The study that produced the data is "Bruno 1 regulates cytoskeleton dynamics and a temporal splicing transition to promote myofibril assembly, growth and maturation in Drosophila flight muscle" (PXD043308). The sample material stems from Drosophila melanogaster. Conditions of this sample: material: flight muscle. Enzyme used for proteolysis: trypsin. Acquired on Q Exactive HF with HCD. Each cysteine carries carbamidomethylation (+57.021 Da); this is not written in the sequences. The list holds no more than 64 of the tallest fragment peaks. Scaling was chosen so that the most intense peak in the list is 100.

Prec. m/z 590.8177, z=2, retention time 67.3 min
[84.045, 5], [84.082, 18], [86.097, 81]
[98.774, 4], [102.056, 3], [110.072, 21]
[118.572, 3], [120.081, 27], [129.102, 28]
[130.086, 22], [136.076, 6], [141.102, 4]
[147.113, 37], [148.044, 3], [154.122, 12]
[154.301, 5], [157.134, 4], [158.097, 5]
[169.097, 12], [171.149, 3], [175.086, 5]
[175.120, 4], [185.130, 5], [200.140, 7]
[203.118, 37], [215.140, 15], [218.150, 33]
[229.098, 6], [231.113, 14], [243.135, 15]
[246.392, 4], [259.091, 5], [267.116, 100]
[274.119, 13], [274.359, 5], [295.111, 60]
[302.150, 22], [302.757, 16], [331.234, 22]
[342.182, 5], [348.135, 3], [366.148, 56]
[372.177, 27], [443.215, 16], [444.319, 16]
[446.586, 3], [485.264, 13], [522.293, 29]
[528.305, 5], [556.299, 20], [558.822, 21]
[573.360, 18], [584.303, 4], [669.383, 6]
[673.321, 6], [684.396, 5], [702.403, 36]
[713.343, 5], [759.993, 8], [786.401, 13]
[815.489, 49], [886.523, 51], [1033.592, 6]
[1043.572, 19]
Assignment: M[Oxidation]FALEELLAK
Est. probability: 99%
Other candidates: none
Modified residues: oxidation on M1; Molecular formula: C54H89N11O16S; Calculated mass: 1179.6209 Da; Precursor mass error: -0.1 ppm; Bonds covered: 9 of 9; Observed mass: 1179.621 Da; Stretches of unproven order: none
Fragment matches: 84.045: imm(E-H2O), 84.082: imm(K-NH3), 86.097: imm(L/I), 102.056: imm(E), 120.081: imm(F), 129.102: y1-H2O, 130.086: y1-NH3, 147.113: y1, 157.134: internal AL-CO, 185.130: internal AL, 200.140: y2-H2O, 215.140: internal LE-CO, 218.150: y2, 231.113: b2-CH4SO, 243.135: internal LE, 259.091: internal EE, 267.116: a2, 295.111: b2, 302.150: b3-CH4SO, 331.234: y3, 348.135: b3-H2O, 366.148: b3, 372.177: internal LEE, 443.215: internal ALEE, 444.319: y4, 485.264: internal LEEL, 558.822: precursor-CH4SO 2+, 573.360: y5, 673.321: b6-CH4SO, 684.396: y6-H2O, 702.403: y6, 786.401: b7-CH4SO, 815.489: y7, 886.523: y8, 1033.592: y9